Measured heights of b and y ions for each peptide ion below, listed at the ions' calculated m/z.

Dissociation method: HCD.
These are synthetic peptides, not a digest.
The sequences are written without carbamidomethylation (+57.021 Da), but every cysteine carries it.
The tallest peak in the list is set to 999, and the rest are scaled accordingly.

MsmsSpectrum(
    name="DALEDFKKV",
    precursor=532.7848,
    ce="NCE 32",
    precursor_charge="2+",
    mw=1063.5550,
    mzs=np.array([118.086, 187.071, 246.181, 300.155, 374.276, 383.211, 429.198, 439.753, 474.245, 475.271, 521.345, 544.225, 636.372, 691.293, 765.414, 878.498, 947.483]),
    intensities=np.array([79, 831, 385, 290, 205, 60, 65, 587, 19, 224, 256, 57, 522, 28, 999, 497, 44]),
    ann=["y1", "b2", "y2", "b3", "y3", "y6²⁺", "b4", "y7²⁺", "b8²⁺", "y8²⁺", "y4", "b5", "y5", "b6", "y6", "y7", "b8"]
)

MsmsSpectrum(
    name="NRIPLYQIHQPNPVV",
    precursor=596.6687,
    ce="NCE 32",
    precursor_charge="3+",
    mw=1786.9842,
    mzs=np.array([118.086, 241.148, 271.151, 297.690, 314.207, 379.221, 384.235, 443.251, 499.793, 568.322, 594.372, 632.352, 680.878, 737.899, 757.436, 786.426, 835.960, 885.494, 998.578, 1135.637, 1263.696]),
    intensities=np.array([33, 48, 12, 14, 30, 56, 94, 51, 14, 81, 176, 432, 25, 999, 47, 19, 12, 33, 44, 47, 23]),
    ann=["y1", "b4²⁺", "b2", "b5²⁺", "y3", "b6²⁺", "b3", "b7²⁺", "b8²⁺", "b9²⁺", "b5", "b10²⁺", "b11²⁺", "b12²⁺", "b6", "b13²⁺", "b14²⁺", "b7", "b8", "b9", "b10"]
)

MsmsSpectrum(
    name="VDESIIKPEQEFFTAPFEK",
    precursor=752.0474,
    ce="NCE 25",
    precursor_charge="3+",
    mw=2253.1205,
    mzs=np.array([147.113, 215.103, 344.145, 420.219, 431.177, 493.753, 520.277, 544.261, 558.274, 570.301, 591.314, 634.822, 657.345, 686.825, 692.361, 708.356, 735.351, 781.891, 785.440, 799.398, 832.414, 839.430, 855.940, 912.483, 955.999, 986.498, 1011.536, 1020.520, 1078.033, 1115.541, 1268.637, 1415.705, 1469.695]),
    intensities=np.array([135, 813, 312, 115, 231, 90, 582, 232, 81, 41, 369, 203, 161, 47, 743, 95, 424, 44, 61, 533, 44, 867, 999, 433, 645, 374, 239, 659, 496, 142, 242, 54, 180]),
    ann=["y1", "b2", "b3", "y7²⁺", "b4", "y8²⁺", "y4", "b5", "y9²⁺", "b10²⁺", "y5", "b11²⁺", "b6", "y11²⁺", "y6", "b12²⁺", "y12²⁺", "b13²⁺", "b7", "y13²⁺", "b14²⁺", "y7", "y14²⁺", "y15²⁺", "y16²⁺", "y8", "b9", "y17²⁺", "y18²⁺", "y9", "b11", "b12", "y12"]
)

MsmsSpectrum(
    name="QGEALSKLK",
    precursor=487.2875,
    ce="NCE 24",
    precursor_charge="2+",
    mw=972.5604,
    mzs=np.array([147.113, 186.087, 260.197, 315.130, 330.226, 388.292, 423.258, 475.324, 499.251, 586.283, 588.408, 659.445, 788.488, 827.462, 845.509]),
    intensities=np.array([446, 187, 195, 258, 183, 170, 148, 999, 55, 38, 496, 663, 360, 275, 315]),
    ann=["y1", "b2", "y2", "b3", "y6²⁺", "y3", "y8²⁺", "y4", "b5", "b6", "y5", "y6", "y7", "b8", "y8"]
)

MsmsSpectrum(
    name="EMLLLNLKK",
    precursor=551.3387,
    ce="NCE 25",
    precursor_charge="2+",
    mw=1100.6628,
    mzs=np.array([147.113, 261.090, 275.208, 364.755, 374.174, 388.292, 421.297, 486.817, 487.258, 502.335, 600.343, 615.419, 714.385, 728.503, 827.470, 841.587, 955.565, 972.627]),
    intensities=np.array([264, 637, 122, 89, 346, 77, 397, 226, 121, 454, 40, 999, 44, 875, 68, 984, 50, 41]),
    ann=["y1", "b2", "y2", "y6²⁺", "b3", "y3", "y7²⁺", "y8²⁺", "b4", "y4", "b5", "y5", "b6", "y6", "b7", "y7", "b8", "y8"]
)

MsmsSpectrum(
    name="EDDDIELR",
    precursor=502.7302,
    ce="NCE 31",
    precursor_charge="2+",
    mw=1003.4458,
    mzs=np.array([175.119, 245.077, 288.203, 417.246, 530.330, 645.357, 760.384, 875.411]),
    intensities=np.array([466, 81, 550, 999, 474, 347, 316, 157]),
    ann=["y1", "b2", "y2", "y3", "y4", "y5", "y6", "y7"]
)

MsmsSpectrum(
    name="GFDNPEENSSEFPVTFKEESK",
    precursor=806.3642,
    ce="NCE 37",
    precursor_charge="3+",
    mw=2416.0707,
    mzs=np.array([147.113, 205.097, 234.145, 320.124, 363.187, 384.200, 434.167, 434.724, 484.258, 492.230, 531.220, 532.785, 606.319, 620.325, 660.262, 670.840, 714.356, 767.393, 868.441, 903.348, 967.509, 992.463, 1064.562, 1211.631, 1340.673, 1427.705, 1514.737, 1628.780, 1757.823]),
    intensities=np.array([136, 657, 380, 425, 149, 32, 107, 73, 22, 336, 30, 296, 104, 457, 24, 21, 23, 334, 706, 75, 235, 73, 999, 222, 60, 85, 63, 26, 22]),
    ann=["y1", "b2", "y2", "b3", "y3", "y6²⁺", "b4", "y7²⁺", "y8²⁺", "y4", "b5", "y9²⁺", "y10²⁺", "y5", "b6", "y11²⁺", "y12²⁺", "y6", "y7", "b8", "y8", "y17²⁺", "y9", "y10", "y11", "y12", "y13", "y14", "y15"]
)

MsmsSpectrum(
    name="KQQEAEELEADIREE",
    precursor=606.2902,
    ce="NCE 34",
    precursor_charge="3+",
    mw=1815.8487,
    mzs=np.array([148.060, 257.161, 257.635, 273.648, 277.103, 293.153, 331.161, 357.674, 366.680, 385.219, 422.196, 433.204, 478.738, 487.743, 514.262, 543.259, 546.288, 585.299, 652.304, 661.315, 714.342, 732.352, 770.884, 835.405, 843.384, 861.395, 956.468, 974.479, 1085.511, 1103.521, 1271.575]),
    intensities=np.array([141, 47, 21, 6, 32, 16, 8, 36, 9, 78, 52, 251, 19, 6, 113, 11, 999, 182, 5, 410, 278, 565, 15, 7, 576, 410, 112, 68, 27, 13, 6]),
    ann=["y1", "b2", "b4²⁺", "y4²⁺", "y2", "b5²⁺", "y5²⁺", "b6²⁺", "y6²⁺", "b3", "b7²⁺", "y3", "b8²⁺", "y8²⁺", "b4", "b9²⁺", "y4", "b5", "y11²⁺", "y5", "b6", "y6", "b13²⁺", "b14²⁺", "b7", "y7", "b8", "y8", "b9", "y9", "b11"]
)

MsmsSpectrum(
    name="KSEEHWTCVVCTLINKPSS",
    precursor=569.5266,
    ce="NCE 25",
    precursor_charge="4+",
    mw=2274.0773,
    mzs=np.array([106.050, 193.082, 290.135, 323.182, 379.724, 418.230, 419.529, 472.873, 506.555, 510.263, 529.722, 532.273, 579.256, 611.278, 628.790, 645.357, 708.805, 758.441, 759.329, 815.871, 859.488]),
    intensities=np.array([126, 51, 154, 202, 55, 104, 108, 22, 51, 44, 129, 607, 471, 44, 482, 999, 216, 154, 556, 165, 81]),
    ann=["y1", "y2", "y3", "y6²⁺", "y7²⁺", "y4", "b10³⁺", "b11³⁺", "b12³⁺", "y9²⁺", "b8²⁺", "y5", "b9²⁺", "b5", "b10²⁺", "y6", "b11²⁺", "y7", "b12²⁺", "b13²⁺", "y8"]
)

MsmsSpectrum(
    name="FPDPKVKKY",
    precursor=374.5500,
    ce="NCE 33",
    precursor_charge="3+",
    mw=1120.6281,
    mzs=np.array([182.081, 245.128, 310.176, 333.221, 360.155, 381.747, 438.271, 487.787, 537.340, 665.434, 762.487, 877.514]),
    intensities=np.array([296, 133, 501, 67, 533, 999, 275, 100, 282, 316, 299, 27]),
    ann=["y1", "b2", "y2", "y5²⁺", "b3", "y6²⁺", "y3", "y8²⁺", "y4", "y5", "y6", "y7"]
)

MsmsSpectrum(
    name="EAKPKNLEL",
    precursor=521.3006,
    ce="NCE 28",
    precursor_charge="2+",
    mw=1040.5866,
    mzs=np.array([132.102, 201.087, 261.145, 329.182, 357.213, 391.232, 421.261, 455.753, 456.779, 488.271, 554.330, 616.366, 668.373, 713.419, 781.457, 841.514, 910.499]),
    intensities=np.array([248, 65, 122, 40, 16, 33, 201, 362, 129, 25, 54, 50, 39, 999, 178, 117, 175]),
    ann=["y1", "b2", "y2", "b3", "y6²⁺", "b7²⁺", "y7²⁺", "b8²⁺", "y8²⁺", "y4", "b5", "y5", "b6", "y6", "b7", "y7", "b8"]
)